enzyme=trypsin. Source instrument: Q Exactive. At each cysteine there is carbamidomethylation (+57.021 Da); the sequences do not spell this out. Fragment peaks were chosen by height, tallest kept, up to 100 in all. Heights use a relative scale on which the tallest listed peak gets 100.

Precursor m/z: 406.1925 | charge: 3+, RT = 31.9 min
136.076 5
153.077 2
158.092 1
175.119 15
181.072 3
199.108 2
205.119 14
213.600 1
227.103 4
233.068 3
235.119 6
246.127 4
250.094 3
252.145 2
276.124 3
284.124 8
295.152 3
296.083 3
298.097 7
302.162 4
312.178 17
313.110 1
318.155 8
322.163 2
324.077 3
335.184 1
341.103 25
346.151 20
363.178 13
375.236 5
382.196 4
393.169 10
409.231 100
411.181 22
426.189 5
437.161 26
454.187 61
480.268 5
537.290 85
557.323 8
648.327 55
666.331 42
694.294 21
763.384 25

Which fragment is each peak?
- 153.08: a1+
- 158.09: y1-NH3+
- 175.12: y1+
- 181.07: b1+
- 199.11: internal PE-CO
- 205.12: y3++
- 227.10: internal PE
- 235.12: internal PH
- 276.12: b4++
- 284.12: internal PEG
- 295.15: y2-NH3+
- 312.18: y2+
- 313.11: a2+
- 341.10: b2+
- 363.18: internal GAPH
- 382.20: y7++
- 409.23: y3+
- 426.19: a3+
- 454.19: b3+
- 480.27: y4+
- 537.29: y5+
- 648.33: y6-H2O+
- 666.33: y6+
- 763.38: y7+

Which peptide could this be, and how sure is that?
[Carbamyl]-HCLPEGAPHR
P(correct): 90%

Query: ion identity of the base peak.
mz=409.231; ion=y3+; description=the last 3 residues (PHR), charge 1+